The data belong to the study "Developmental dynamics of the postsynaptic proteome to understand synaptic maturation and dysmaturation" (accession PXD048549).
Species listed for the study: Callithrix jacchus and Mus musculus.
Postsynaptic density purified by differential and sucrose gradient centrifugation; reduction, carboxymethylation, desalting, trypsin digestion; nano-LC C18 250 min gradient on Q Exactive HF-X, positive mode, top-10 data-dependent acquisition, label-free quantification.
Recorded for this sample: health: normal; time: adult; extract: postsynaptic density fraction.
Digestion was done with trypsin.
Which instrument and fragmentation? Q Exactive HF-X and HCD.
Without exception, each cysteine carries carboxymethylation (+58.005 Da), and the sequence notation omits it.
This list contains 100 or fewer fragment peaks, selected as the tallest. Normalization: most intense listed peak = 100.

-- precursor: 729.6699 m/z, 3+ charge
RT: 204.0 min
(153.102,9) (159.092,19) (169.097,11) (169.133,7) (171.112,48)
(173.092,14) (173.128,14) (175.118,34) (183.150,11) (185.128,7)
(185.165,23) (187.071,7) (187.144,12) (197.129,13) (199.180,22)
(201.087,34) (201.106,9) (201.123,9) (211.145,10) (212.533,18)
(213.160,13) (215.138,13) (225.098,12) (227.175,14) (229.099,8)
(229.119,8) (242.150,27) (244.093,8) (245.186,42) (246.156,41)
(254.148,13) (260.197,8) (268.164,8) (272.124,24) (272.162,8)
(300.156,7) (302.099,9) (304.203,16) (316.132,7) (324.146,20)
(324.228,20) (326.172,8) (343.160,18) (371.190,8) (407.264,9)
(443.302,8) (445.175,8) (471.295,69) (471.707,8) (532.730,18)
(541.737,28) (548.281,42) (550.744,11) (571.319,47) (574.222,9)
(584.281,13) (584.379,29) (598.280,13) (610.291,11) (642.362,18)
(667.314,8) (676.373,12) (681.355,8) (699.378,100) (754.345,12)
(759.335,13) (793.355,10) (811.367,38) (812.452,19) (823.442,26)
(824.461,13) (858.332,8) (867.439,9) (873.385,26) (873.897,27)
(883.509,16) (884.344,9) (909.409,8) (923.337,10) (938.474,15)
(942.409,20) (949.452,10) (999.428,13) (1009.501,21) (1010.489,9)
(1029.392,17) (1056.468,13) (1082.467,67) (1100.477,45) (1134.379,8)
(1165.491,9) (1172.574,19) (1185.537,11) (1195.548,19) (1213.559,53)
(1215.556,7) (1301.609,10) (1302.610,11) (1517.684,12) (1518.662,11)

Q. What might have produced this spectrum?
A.
#1 VAAEAPMSEEYADFKPFER | 0.90

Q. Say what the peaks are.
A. 171.112 b2, 548.281 y4, 811.367 b15-H2O++, 175.118 y1, 242.150 b3, 823.442 y6, 873.385 y14++, 1009.501 y8, 1172.574 y9, 938.474 y7, 759.335 y12++, 1517.684 y12, 676.373 y5, 1302.610 y10 13C, 1301.609 y10, 153.102 b2-H2O, 371.190 b4

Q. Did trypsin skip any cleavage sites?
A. Missed cleavages: none.

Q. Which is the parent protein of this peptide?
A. Reticulon (RTN4, F7ICF0, Callithrix jacchus), residues 376 to 394.

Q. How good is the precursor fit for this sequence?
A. Theoretical m/z = 729.6736, thus error = -5.1 ppm.

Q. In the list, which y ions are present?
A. y1, y4, y5, y6, y7, y8, y9, y10, y12 and y14.